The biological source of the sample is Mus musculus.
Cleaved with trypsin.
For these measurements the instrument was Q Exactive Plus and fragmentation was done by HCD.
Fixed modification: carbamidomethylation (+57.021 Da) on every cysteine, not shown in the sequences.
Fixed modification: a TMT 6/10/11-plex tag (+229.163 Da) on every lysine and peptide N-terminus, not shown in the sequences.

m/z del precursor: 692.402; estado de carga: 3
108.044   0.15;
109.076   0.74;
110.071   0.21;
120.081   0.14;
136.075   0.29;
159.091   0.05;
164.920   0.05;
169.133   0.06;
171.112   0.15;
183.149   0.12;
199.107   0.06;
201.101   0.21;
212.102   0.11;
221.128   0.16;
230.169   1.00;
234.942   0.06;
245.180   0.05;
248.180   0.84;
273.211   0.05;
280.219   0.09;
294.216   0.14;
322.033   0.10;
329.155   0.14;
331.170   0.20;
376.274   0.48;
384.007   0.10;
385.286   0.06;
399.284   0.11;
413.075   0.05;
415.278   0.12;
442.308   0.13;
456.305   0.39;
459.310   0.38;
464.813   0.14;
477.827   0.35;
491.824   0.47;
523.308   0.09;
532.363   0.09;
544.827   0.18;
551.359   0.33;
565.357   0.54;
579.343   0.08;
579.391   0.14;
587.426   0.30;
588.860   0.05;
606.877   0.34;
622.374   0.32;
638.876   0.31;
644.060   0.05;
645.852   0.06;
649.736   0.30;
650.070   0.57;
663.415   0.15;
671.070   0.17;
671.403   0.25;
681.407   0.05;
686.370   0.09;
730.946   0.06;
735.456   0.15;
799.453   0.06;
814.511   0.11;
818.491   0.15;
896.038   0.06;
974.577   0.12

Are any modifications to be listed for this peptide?
Yes, it bears oxidation on M7 and oxidation on M10.

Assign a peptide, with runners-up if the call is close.
KPLNAFM(ox)LYM(ox)K
Confidence in the match: very high

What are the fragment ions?
* 376.27 = y1 +K
* 523.31 = y2 +M(ox)
* 686.37 = y3 +Y
* 799.45 = y4 +L
* 587.43 = b1 +K
* 294.22 = b1^2+
* 399.28 = b3^2+ +PL
* 456.31 = b4^2+ +N
* 491.82 = b5^2+ +A
* 565.36 = b6^2+ +F
* 638.88 = b7^2+ +M(ox)
* 459.31 = y2-64
* 622.37 = y3-64
* 735.46 = y4-64
* 671.07 = prec-64^3+
* 120.08 = imm(F)
* 136.08 = imm(Y)
* 230.17 = intact tag
* 671.40 = prec-64^3+ isotope

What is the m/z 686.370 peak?
At m/z 686.370 the ion is y3, which denotes the last 3 residues (YMK), charge 1+.

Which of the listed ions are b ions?
b1, b3, b4, b5, b6 and b7.

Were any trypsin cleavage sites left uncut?
There are none.

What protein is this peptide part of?
Lymphoid enhancer-binding factor 1 (Lef1, P27782), residues 299 to 309; number of other genes with the same peptide: 3.